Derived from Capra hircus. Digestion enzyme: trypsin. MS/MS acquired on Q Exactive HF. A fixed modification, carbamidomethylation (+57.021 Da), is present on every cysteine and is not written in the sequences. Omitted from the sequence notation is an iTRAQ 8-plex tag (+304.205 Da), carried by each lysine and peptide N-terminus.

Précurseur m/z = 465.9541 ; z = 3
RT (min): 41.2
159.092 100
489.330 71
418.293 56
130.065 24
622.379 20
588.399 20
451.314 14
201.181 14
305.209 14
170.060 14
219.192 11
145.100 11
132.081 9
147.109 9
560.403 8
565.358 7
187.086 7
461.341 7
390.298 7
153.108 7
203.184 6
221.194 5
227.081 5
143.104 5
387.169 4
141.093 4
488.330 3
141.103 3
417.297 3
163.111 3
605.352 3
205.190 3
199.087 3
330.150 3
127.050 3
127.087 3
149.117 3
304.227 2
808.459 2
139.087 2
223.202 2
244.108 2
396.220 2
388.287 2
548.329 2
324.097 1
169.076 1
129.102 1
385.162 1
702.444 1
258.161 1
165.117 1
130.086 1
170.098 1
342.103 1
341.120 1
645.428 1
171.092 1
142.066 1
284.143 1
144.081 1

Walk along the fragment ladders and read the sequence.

Precursor record: m/z 465.9541 | charge 3+ | neutral mass 1394.840 Da.

y series, read from the C-terminus, starting from water plus a proton (19.018):
y1 451.314: +432.296 = K(+304.21)
y2 565.358: +114.044 = N
y3 622.379: +57.021 = G
y4 808.459: +186.080 = W
What remains between the final y ion and the whole peptide (MH+)? 587.39 = a stretch that the mass alone does not identify

From a start of one proton (1.007), the b ions read from the N-terminal end:
b1 418.293: +417.286 = L/I with the terminal +304.21
b2 489.330: +71.037 = A
b3 588.399: +99.069 = V

The matched sequence, LAVWGNK, has a theoretical mass of 1394.850 Da. Telling L from I takes more than these masses.

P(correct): 99%
Interpreted peaks:
| m/z | ion |
|---|---|
| 159.092 | imm W |
| 244.108 | int. WG |
| 305.209 | cleaved tag |
| 390.298 | a1 |
| 396.220 | y4-NH3++ |
| 418.293 | b1 |
| 451.314 | y1 |
| 461.341 | a2 |
| 489.330 | b2 |
| 548.329 | y2-NH3 |
| 560.403 | a3 |
| 565.358 | y2 |
| 588.399 | b3 |
| 605.352 | y3-NH3 |
| 622.379 | y3 |
| 808.459 | y4 |